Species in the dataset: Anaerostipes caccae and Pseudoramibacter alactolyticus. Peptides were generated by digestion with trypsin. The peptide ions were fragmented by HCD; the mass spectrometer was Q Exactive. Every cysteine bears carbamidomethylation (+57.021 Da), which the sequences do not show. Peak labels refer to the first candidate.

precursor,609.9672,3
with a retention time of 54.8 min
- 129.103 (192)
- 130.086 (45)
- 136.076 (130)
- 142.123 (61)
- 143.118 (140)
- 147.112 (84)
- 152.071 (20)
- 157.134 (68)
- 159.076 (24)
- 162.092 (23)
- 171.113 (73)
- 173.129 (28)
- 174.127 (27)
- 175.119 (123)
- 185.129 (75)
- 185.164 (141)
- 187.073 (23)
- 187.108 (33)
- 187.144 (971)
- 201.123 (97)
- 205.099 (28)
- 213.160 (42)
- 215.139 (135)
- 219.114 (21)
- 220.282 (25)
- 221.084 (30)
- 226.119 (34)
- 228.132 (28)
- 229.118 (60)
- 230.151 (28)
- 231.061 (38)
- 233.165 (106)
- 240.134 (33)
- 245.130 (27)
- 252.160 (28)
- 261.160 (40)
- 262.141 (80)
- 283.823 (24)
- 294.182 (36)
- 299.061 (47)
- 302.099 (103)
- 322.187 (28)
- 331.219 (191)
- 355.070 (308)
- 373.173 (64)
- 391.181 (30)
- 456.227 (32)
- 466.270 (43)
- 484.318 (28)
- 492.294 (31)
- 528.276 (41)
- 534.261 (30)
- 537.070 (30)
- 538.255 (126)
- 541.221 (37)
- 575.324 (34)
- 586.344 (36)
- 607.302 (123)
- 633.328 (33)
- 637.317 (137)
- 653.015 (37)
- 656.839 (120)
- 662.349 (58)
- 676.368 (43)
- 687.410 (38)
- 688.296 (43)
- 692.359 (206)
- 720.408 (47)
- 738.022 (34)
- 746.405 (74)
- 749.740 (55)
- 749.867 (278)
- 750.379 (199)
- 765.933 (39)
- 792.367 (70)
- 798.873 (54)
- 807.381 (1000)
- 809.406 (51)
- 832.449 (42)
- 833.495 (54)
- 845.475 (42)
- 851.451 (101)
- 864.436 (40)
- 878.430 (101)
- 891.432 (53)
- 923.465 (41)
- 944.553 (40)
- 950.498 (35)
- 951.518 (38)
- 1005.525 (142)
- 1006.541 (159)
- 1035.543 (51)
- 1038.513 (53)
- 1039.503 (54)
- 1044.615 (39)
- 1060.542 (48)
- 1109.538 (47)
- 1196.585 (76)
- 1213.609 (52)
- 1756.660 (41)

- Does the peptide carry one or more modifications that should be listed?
  Nope.

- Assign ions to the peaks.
  175.119 y1 | 331.219 y2 | 528.276 y8 2+ | 1213.609 y10 | 607.302 y10 2+ | 656.839 y11 2+ | 692.359 y12 2+ | 749.867 y13 2+ | 807.381 y14 2+ | 215.139 b2 | 792.367 y6-NH3 | 891.432 y7-NH3 | 1038.513 y8-NH3 | 1109.538 y9-NH3 | 1196.585 y10-NH3 | 798.873 y14-NH3 2+ | 187.144 a2 | 159.076 int(SA) | 187.073 int(DA) | 187.108 int(VS) | 201.123 int(ID-CO) | 219.114 int(AF) | 229.118 int(ID) | 231.061 int(DD) | 302.099 int(DDA) | 373.173 int(DAVS) | 136.076 Imm-Y

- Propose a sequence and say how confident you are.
  TIDDAVSAFVEAYDRR
Confidence: 0.99
Alternatives: nothing close
Probable second peptide in the scan: AVTKFESDVTIVFEDK [z=3] - 147.112 y1 | 171.113 b2 | 262.141 y2 | 391.181 y3 | 538.255 y4 | 637.317 y5 | 676.368 b6 | 851.451 y7 | 878.430 b8